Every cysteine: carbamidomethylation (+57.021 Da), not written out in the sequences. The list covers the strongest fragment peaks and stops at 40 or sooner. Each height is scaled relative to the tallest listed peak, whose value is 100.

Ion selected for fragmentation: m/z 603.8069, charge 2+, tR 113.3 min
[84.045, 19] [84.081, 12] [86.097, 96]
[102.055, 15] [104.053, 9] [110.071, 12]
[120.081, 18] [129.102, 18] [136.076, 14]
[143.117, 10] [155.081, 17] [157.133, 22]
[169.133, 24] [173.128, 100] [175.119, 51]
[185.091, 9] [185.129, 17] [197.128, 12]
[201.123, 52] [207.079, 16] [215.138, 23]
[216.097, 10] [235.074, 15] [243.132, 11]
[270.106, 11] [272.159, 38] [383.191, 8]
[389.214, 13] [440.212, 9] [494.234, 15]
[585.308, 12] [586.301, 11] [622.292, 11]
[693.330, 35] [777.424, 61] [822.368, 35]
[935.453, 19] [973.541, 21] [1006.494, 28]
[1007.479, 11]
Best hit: SIALEAQFGDR, 0.99
Calculated monoisotopic mass: 1205.6041 Da
Precursor mass error: -4.0 ppm
Cleavages seen: 7 of 10
Precursor neutral mass: 1205.599 Da
Residues the ladder does not order: S1-I2, F8-D10
Matched peaks: imm E-H2O (84.045) | imm L/I (86.097) | imm E (102.055) | imm F (120.081) | IA-CO internal (157.133) | a2 (173.128) | y1 (175.119) | IA internal (185.129) | b2 (201.123) | LE-CO internal (215.138) | LE internal (243.132) | b3 (272.159) | y4 (494.234) | y5 (622.292) | y6 (693.330) | y7 (822.368) | y8 (935.453) | y9 (1006.494)

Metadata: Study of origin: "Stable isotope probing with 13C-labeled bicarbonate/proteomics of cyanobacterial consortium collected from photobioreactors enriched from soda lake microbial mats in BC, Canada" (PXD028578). Conditions of this sample: organism: cyanobacterial consortium (Candidatus Phormidium alkaliphilum with heterotrophic bacteria); material: cell pellet; treatment: 13C-bicarbonate (2% 13C); setting: stirred photobioreactor, 16:8 h light:dark. Protein digestion was performed with trypsin. Peptides were fragmented with HCD and the spectra were recorded on Q Exactive.